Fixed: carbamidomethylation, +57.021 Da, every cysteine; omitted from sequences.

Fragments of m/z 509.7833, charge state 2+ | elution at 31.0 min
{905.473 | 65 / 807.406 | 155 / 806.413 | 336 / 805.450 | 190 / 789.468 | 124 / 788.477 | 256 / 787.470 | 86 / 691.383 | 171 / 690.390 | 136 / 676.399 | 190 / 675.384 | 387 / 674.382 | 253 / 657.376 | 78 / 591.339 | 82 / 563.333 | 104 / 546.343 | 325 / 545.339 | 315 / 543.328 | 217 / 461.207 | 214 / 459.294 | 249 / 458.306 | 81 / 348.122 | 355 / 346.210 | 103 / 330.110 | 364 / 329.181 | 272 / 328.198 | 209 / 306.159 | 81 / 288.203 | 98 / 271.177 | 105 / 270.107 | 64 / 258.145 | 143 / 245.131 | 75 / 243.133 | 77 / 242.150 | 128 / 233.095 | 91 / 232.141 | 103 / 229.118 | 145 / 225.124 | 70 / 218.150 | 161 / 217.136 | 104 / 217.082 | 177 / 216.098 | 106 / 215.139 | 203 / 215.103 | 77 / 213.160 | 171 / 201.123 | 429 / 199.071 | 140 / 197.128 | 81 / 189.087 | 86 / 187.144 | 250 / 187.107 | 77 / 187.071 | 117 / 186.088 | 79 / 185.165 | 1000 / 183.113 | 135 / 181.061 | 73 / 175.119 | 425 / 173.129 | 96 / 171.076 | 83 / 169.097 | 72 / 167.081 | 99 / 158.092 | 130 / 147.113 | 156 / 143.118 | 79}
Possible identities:
#1 LVDTMLQAK (prob. 99%)
Mods: none
Precursor error: -0.8 ppm
Share of listed intensity explained: 38%
Backbone bonds with an ion: 7 of 8
Protein: NADH dehydrogenase [ubiquinone] 1 alpha subcomplex subunit 5 (MMYC01_200979, A0A175WED9)
Residues: 214-222
Species: Madurella mycetomatis
Peaks accounted for:
y1 147.113
y2 218.150
y3 346.210
y4 459.294
y6 691.383
y7 806.413
y8 905.473
b2 213.160
y2-17 201.123
y3-18 328.198
y3-17 329.181
a2 185.165
internal DTM-18 330.110
internal DTM 348.122
internal DTML 461.207

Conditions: The biological source of the sample is Madurella mycetomatis. Recorded for this sample: strain: MM55; material: mycelia; treatment: iron limitation; time: 7 days; medium: iron-deplete yeast nitrogen base with glucose and glutamine, pH 6.5; extract: SDS lysate, FASP tryptic digest. Proteolytic enzyme: trypsin. MS/MS on Q Exactive, fragmentation by HCD.